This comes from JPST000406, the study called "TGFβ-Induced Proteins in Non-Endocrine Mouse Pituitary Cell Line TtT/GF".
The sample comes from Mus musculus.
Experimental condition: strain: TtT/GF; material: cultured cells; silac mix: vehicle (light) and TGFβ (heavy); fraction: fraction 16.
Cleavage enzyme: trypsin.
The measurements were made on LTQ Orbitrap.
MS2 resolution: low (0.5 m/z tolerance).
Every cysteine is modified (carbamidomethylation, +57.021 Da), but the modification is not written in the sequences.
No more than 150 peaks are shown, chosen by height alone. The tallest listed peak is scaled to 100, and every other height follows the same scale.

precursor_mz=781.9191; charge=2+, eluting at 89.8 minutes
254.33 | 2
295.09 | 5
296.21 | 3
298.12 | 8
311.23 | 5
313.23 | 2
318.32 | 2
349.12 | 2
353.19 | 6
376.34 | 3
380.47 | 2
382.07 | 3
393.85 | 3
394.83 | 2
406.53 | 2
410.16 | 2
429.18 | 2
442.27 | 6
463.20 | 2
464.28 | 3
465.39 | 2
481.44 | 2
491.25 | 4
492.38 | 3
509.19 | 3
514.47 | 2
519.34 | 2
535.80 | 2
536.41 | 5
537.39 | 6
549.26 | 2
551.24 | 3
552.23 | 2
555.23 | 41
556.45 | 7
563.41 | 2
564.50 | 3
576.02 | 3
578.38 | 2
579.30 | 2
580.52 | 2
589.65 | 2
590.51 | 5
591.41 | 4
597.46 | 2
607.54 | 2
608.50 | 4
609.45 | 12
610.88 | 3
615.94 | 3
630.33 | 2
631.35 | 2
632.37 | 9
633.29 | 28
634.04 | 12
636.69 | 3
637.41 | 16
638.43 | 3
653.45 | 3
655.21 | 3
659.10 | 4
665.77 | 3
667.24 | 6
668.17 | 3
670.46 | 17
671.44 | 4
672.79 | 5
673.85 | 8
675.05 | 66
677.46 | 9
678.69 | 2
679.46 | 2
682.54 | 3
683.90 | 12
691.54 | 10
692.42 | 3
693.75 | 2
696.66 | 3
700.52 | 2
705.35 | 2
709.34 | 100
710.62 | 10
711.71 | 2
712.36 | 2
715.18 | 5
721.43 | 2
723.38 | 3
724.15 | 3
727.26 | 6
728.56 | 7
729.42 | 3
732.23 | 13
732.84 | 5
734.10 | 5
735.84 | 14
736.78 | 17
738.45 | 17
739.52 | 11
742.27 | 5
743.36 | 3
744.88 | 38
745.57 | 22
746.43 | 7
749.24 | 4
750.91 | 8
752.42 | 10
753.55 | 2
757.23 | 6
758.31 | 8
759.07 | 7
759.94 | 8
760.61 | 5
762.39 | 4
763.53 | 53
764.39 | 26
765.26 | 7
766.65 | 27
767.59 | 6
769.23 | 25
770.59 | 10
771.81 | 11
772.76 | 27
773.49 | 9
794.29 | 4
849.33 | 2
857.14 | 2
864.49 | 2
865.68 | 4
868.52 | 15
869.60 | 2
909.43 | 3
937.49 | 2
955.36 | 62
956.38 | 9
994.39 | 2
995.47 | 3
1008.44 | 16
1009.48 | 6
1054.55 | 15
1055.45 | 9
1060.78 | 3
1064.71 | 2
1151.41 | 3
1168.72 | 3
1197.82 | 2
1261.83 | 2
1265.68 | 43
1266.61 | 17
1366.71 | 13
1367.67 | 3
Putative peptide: VPTPNVSVVDLTCR[Label:13C(6)] [99%]
PTMs: a heavy SILAC label on R14 | Intensity explained: 38% | Backbone bonds with an ion: 9 of 13 | Residues whose order the peaks leave open: V1-P2, P4-N5, T12-R14
Annotation: 442.27 y3, 555.23 y4, 670.46 y5, 769.23 y6, 868.52 y7, 955.36 y8, 1054.55 y9, 1265.68 y11, 633.29 y11 2+, 1366.71 y12, 683.90 y12 2+, 298.12 b3, 509.19 b5, 794.29 b8, 1008.44 b10, 752.42 y6-NH3, 937.49 y8-H2O, 675.05 y12-H2O 2+, 491.25 b5-H2O, 677.46 b7-H2O, 772.76 precursor-H2O 2+, 671.44 y5 13C, 753.55 y6-NH3 13C, 869.60 y7 13C, 956.38 y8 13C, 1009.48 b10 13C, 1055.45 y9 13C, 1266.61 y11 13C, 1367.67 y12 13C